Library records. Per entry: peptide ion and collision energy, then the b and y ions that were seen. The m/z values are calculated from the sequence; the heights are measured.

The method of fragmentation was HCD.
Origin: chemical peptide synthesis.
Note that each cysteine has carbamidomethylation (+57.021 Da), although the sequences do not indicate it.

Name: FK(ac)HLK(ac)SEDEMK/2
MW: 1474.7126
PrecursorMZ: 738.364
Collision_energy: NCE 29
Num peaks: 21
147.113 23 y1
278.153 36 y2
318.181 25 b2
407.196 16 y3
455.240 42 b3
522.223 12 y4
535.269 7 b8^2+
568.324 15 b4
579.777 100 y9^2+
599.791 5 b9^2+
651.265 5 y5
664.829 29 y10^2+
665.311 3 b10^2+
825.462 6 b6
908.403 47 y7
954.504 6 b7
1021.487 44 y8
1069.531 18 b8
1158.546 67 y9
1198.574 31 b9
1329.614 10 b10

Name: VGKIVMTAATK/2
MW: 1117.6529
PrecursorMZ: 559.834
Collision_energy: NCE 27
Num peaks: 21
147.113 9 y1
157.097 2 b2
248.160 10 y2
285.192 35 b3
319.198 6 y3
390.235 6 y4
398.276 52 b4
481.789 46 y9^2+
491.282 13 y5
497.345 16 b5
510.300 55 y10^2+
622.323 39 y6
628.385 5 b6
721.391 100 y7
729.433 2 b7
800.470 3 b8
834.475 74 y8
871.507 6 b9
962.570 3 y9
972.555 4 b10
1019.592 6 y10

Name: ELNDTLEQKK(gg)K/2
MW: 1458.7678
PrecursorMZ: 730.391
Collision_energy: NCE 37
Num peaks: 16
147.113 29 y1
243.134 47 b2
389.251 100 y2
444.269 15 y6^2+
494.793 19 y7^2+
517.346 70 y3
552.306 15 y8^2+
573.251 20 b5
609.328 23 y9^2+
645.404 43 y4
774.447 88 y5
887.531 64 y6
988.579 48 y7
1071.532 12 b9
1103.605 53 y8
1217.648 42 y9

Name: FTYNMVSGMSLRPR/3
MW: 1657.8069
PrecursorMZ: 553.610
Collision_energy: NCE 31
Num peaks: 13
175.119 2 y1
249.123 15 b2
272.172 4 y2
408.729 4 y7^2+
452.245 25 y8^2+
501.779 35 y9^2+
526.230 1 b4
567.300 36 y10^2+
624.321 59 y11^2+
705.853 100 y12^2+
756.377 33 y13^2+
816.451 1 y7
903.483 4 y8

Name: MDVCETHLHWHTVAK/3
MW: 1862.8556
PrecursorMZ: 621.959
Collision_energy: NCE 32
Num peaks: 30
147.113 21 y1
218.150 28 y2
247.075 95 b2
317.218 15 y3
346.143 12 b3
371.206 2 y6^2+
418.266 22 y4
439.735 5 y7^2+
496.277 5 y8^2+
506.174 1 b4
555.325 18 y5
564.807 11 y9^2+
615.331 22 y10^2+
679.852 25 y11^2+
723.806 3 b11^2+
741.404 24 y6
759.867 100 y12^2+
774.330 3 b12^2+
809.401 69 y13^2+
823.864 2 b13^2+
859.382 3 b14^2+
866.915 89 y14^2+
873.323 2 b7
878.463 26 y7
986.407 3 b8
991.547 11 y8
1123.466 2 b9
1128.606 6 y9
1229.654 4 y10
1358.696 2 y11

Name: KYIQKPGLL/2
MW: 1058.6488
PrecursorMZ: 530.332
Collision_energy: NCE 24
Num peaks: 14
132.102 7 y1
245.186 7 y2
292.166 51 b2
399.260 38 y4
464.784 44 b8^2+
466.284 11 y8^2+
527.355 27 y5
533.308 18 b4
655.414 31 y6
661.403 18 b5
768.498 73 y7
815.477 2 b7
928.561 2 b8
931.561 100 y8

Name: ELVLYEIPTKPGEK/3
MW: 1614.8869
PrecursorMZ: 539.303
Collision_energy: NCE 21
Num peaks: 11
243.134 21 b2
342.202 7 b3
378.716 11 y7^2+
430.230 1 y4
435.258 12 y8^2+
455.286 1 b4
499.779 38 y9^2+
581.311 100 y10^2+
637.853 76 y11^2+
687.387 32 y12^2+
756.425 10 y7

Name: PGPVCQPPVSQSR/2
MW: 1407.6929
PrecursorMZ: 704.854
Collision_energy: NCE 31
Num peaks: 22
155.081 8 b2
175.119 7 y1
252.134 4 b3
262.151 2 y2
351.203 14 b4
385.711 4 y7^2+
390.210 1 y3
477.242 7 y4
511.233 7 b5
529.756 4 y9^2+
627.817 21 y11^2+
639.292 14 b6
656.327 8 y12^2+
673.363 10 y6
736.345 2 b7
770.416 100 y7
898.474 18 y8
932.466 2 b9
1058.505 34 y9
1157.573 6 y10
1254.626 3 y11
1311.647 4 y12

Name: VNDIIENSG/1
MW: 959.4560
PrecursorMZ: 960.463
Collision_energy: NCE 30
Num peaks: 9
163.071 1 y2
214.119 10 b2
277.114 6 y3
329.146 100 b3
406.157 3 y4
442.230 55 b4
519.241 6 y5
555.314 9 b5
684.356 6 b6